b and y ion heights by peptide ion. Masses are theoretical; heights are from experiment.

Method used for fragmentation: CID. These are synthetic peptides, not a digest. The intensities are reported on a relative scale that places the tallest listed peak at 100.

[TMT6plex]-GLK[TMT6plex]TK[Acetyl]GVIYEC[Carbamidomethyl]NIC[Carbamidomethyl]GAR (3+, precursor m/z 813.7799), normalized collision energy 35
-----
791.379 : 100.0 y13(2+)
1142.472 : 53.0 y9
592.892 : 42.0 b7(2+)
649.434 : 27.0 b8(2+)
543.358 : 20.0 b6(2+)
795.487 : 18.0 b10(2+)
730.966 : 13.0 b9(2+)
932.524 : 12.0 b12(2+)
979.408 : 12.0 y8
1255.556 : 12.0 y10
850.366 : 11.0 y7
514.847 : 8.0 b5(2+)
1133.110 : 8.0 b16(2+)
989.066 : 7.0 b13(2+)
875.502 : 6.0 b11(2+)
690.335 : 5.0 y6
1411.646 : 5.0 y12
463.208 : 4.0 y4
1020.532 : 4.0 y15(2+)
1069.081 : 4.0 b14(2+)
1184.777 : 4.0 b7
576.292 : 3.0 y5
677.816 : 3.0 y11(2+)
757.534 : 3.0 b3
1028.687 : 3.0 b5
1077.074 : 3.0 y16(2+)
1097.592 : 3.0 b15(2+)
303.178 : 2.0 y3
400.276 : 2.0 b2
429.794 : 2.0 b4(2+)
571.740 : 2.0 y9(2+)
1297.861 : 2.0 b8
1354.624 : 2.0 y11
287.192 : 1.0 b1
379.270 : 1.0 b3(2+)
628.282 : 1.0 y10(2+)
706.326 : 1.0 y12(2+)
858.581 : 1.0 b4
1085.708 : 1.0 b6
1581.751 : 1.0 y13
1682.799 : 1.0 y14
-----

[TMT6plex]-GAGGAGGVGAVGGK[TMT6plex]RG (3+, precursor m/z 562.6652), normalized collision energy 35
-----
657.352 : 100.0 b7
756.420 : 97.9 b8
543.309 : 57.1 b5
700.402 : 55.1 y15(2+)
664.883 : 43.9 y14(2+)
703.441 : 40.8 y5
884.479 : 36.7 b10
465.788 : 30.6 y8(2+)
813.442 : 28.6 b9
930.568 : 28.6 y8
472.272 : 25.5 b4
802.510 : 16.3 y6
401.758 : 15.3 y6(2+)
572.343 : 15.3 y11(2+)
600.330 : 15.3 b6
358.229 : 14.3 b2
515.322 : 14.3 y9(2+)
607.862 : 13.3 y12(2+)
636.373 : 13.3 y13(2+)
287.192 : 12.2 b1
437.277 : 12.2 y7(2+)
352.224 : 9.2 y5(2+)
415.250 : 9.2 b3
646.420 : 7.1 y4
727.928 : 7.1 b14(2+)
983.547 : 7.1 b11
873.547 : 6.1 y7
1143.680 : 4.1 y11
323.714 : 3.1 y4(2+)
1086.658 : 3.1 y10
232.140 : 2.0 y2
1029.637 : 2.0 y9
1040.569 : 2.0 b12
1214.717 : 2.0 y12
295.203 : 1.0 y3(2+)
589.398 : 1.0 y3
1097.590 : 1.0 b13
-----

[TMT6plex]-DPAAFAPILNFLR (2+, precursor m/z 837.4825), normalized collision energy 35
-----
1329.768 : 100.0 y12
345.197 : 50.0 b1
802.430 : 27.0 b6
872.535 : 25.0 y7
1090.641 : 19.0 y9
731.393 : 18.0 b5
943.572 : 18.0 y8
584.324 : 15.0 b4
1161.678 : 11.0 y10
513.287 : 8.0 b3
1012.567 : 6.0 b8
1499.846 : 5.0 b12
1125.651 : 4.0 b9
1232.715 : 3.0 y11
1386.762 : 3.0 b11
442.250 : 2.0 b2
549.314 : 2.0 y4
662.398 : 2.0 y5
1239.693 : 2.0 b10
435.271 : 1.0 y3
775.482 : 1.0 y6
-----